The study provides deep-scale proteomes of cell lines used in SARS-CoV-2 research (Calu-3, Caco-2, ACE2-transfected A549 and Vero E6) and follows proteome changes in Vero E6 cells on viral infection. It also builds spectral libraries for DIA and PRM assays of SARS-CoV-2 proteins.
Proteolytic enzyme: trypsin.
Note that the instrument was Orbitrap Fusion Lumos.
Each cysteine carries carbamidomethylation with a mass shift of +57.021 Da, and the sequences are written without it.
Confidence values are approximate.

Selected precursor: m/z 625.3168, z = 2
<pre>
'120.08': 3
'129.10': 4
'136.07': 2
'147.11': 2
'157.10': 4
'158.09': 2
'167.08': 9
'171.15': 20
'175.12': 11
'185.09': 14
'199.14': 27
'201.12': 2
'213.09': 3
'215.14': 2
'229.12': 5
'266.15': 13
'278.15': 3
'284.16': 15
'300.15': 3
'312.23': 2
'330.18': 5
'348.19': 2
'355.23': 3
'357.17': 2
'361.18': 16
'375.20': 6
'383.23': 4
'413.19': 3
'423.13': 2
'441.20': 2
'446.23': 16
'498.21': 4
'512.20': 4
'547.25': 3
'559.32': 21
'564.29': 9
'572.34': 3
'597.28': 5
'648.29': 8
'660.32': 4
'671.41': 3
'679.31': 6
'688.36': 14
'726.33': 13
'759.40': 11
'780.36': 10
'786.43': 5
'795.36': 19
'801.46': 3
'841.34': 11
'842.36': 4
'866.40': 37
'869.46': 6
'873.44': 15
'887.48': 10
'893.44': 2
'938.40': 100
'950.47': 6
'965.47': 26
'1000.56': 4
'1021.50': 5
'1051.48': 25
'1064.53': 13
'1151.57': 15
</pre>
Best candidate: VVLPDEVCYR (confident, 99%)
Chemical formula: C55H88N14O17S
Calculated mass: 1248.6173 Da
Error: +1.4 ppm
Explained intensity: 35%
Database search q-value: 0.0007
Peak identities: {"y(7)+": 938.40, "b(2)+": 199.14, "y(8)+": 1051.48, "a(2)+": 171.15, "y(5)+": 726.33, "y(6)+": 841.34, "y(1)+": 175.12, "y(4)+": 597.28, "y(3)+": 498.21, "b(3)+": 312.23, "immonium Y": 136.07, "y(1)-NH3+": 158.09, "int PDEV": 441.20}